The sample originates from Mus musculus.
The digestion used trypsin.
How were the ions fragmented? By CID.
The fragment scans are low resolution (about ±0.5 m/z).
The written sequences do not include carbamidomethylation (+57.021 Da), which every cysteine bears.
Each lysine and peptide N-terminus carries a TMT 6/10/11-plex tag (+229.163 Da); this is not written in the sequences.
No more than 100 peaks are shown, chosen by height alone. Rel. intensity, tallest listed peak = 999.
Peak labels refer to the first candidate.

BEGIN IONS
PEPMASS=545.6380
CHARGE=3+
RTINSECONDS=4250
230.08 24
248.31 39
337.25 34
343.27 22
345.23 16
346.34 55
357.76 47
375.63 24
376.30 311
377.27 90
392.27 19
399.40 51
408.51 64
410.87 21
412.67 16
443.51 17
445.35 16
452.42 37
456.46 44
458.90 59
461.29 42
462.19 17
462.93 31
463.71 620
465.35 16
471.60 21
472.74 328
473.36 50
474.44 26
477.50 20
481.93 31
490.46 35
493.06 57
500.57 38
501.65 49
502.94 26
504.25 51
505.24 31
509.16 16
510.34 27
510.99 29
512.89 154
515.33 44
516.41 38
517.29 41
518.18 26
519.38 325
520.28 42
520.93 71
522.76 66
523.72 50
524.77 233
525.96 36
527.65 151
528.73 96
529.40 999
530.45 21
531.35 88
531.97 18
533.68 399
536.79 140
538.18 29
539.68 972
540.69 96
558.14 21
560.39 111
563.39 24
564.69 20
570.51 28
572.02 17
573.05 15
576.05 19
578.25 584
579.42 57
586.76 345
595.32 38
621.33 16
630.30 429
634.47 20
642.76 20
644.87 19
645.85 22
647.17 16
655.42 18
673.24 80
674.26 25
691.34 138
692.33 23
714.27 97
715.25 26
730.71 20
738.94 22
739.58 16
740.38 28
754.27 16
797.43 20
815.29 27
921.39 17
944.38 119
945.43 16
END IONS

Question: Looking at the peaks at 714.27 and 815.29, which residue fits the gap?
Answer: The difference is 101.02, which corresponds to threonine (T), residue mass 101.05.

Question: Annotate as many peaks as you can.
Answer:
376.30	y1
377.27	y1 13C
463.71	b6-18^2+
472.74	b6^2+
529.40	b7^2+
539.68	precursor-18^3+
560.39	y3-18
578.25	y3
579.42	y3 13C
586.76	b8^2+
630.30	b9^2+
691.34	y4
692.33	y4 13C
714.27	b4
715.25	b4 13C
815.29	b5
944.38	b6
945.43	b6 13C

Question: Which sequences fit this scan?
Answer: {"DQIQTELDSK": "very high, 99%"}

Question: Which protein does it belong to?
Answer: Sorting nexin-7 (Snx7, Q9CY18), residues 289 to 298.